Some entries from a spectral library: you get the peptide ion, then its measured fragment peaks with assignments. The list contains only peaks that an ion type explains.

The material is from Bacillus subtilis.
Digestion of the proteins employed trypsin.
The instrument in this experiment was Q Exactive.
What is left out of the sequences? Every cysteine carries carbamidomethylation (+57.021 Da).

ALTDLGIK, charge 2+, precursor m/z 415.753
MZ = 129.102 | intensity = 12 | id = y1-18
MZ = 130.086 | intensity = 8 | id = y1-17
MZ = 143.117 | intensity = 3 | id = internal LG-28
MZ = 147.113 | intensity = 15 | id = y1
MZ = 157.133 | intensity = 100 | id = a2
MZ = 171.113 | intensity = 4 | id = internal LG
MZ = 185.127 | intensity = 21 | id = b2
MZ = 217.082 | intensity = 3 | id = internal TD
MZ = 260.198 | intensity = 7 | id = y2
MZ = 286.140 | intensity = 3 | id = internal DLG
MZ = 317.216 | intensity = 12 | id = y3
MZ = 371.226 | intensity = 22 | id = y7-18(2+)
MZ = 387.185 | intensity = 17 | id = internal TDLG
MZ = 399.224 | intensity = 6 | id = internal DLGI
MZ = 406.744 | intensity = 7 | id = precursor-18(2+)
MZ = 430.302 | intensity = 29 | id = y4
MZ = 545.330 | intensity = 13 | id = y5
MZ = 646.374 | intensity = 78 | id = y6
MZ = 741.440 | intensity = 4 | id = y7-18
MZ = 759.457 | intensity = 5 | id = y7
Reliability: 99%